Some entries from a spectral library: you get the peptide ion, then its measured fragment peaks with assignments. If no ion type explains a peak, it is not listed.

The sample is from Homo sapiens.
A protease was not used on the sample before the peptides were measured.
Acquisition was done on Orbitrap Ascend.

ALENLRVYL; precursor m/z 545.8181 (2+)
132.102	13	y1
136.076	41	Imm-Y
157.134	35	a2
185.129	8	b2
295.166	9	y2
550.335	10	y4
663.418	9	y5
697.400	10	b6
777.460	47	y6
796.469	19	b7
906.503	100	y7
959.529	9	b8
Estimated confidence: secure